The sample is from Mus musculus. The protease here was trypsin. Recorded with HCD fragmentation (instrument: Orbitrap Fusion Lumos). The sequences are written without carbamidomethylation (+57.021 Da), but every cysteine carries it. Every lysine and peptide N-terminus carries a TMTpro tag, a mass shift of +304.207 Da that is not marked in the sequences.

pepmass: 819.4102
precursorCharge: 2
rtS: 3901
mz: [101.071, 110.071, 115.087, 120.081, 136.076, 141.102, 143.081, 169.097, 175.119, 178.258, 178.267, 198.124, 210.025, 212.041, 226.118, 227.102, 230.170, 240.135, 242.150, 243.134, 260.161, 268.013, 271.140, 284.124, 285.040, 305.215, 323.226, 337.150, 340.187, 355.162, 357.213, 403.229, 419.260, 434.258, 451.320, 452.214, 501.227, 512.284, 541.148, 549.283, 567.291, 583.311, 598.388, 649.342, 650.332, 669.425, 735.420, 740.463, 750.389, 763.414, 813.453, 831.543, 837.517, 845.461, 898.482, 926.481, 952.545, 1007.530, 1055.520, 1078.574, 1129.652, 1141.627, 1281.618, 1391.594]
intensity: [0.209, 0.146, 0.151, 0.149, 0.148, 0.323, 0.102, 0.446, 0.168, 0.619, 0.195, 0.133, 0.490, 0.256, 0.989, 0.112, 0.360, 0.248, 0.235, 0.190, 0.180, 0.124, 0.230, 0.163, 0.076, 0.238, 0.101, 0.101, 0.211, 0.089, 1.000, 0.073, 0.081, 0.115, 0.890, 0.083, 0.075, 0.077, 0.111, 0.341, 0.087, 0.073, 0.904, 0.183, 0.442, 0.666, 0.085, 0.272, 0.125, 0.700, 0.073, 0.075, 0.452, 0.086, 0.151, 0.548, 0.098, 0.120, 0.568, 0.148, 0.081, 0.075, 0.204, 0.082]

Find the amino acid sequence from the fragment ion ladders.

The 2+ precursor at m/z 819.4102 corresponds to a neutral mass of 1636.806 Da.

Start at 19.018 (water plus a proton) and follow the y series from the C-terminus:
y2 260.161: +241.143 = maybe L/I + Q; order not shown
y3 357.213: +97.052 = P
y5 583.311: +226.098 = maybe E + P; order not shown
Spacing between the final y ion and MH+: 1054.50 = unidentified residues

Reading from the N-terminal end, the b series starts at a proton (1.007):
b1 434.258: +433.251 = E with the terminal +304.21
b2 549.283: +115.025 = D
b3 650.332: +101.049 = T
b4 763.414: +113.082 = L/I
b5 926.481: +163.067 = Y
b6 1055.520: +129.039 = E
b8 1281.618: +226.098 = maybe E + P; order not shown
Beyond the last b ion, up to the whole peptide (MH+, less water): 338.18 = unidentified residues

What the steps support is EDTLYE[226.098 Da]P[241.143 Da]; they leave the rest open. Any L could be I.

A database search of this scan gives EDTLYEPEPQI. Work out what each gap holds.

PE weighs 226.095, for the gap of 226.098.
QI weighs 241.143, for the gap of 241.143.
The peptide's calculated mass is 1636.816 Da.

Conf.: 90%
Fragment matches: y2 = 260.16, y3 = 357.21, y5 = 583.31, b1 = 434.26, b2 = 549.28, b3 = 650.33, b4 = 763.41, b5 = 926.48, b6 = 1055.52, b8 = 1281.62, y2-H2O = 242.15, y2-NH3 = 243.13, y3-NH3 = 340.19, a4 = 735.42, a5 = 898.48, internal-EPQ-H2O = 337.15, internal-EPQ = 355.16, internal-PEPQ = 452.21, imm(Q) = 101.07, imm(Y) = 136.08, cleaved tag = 305.22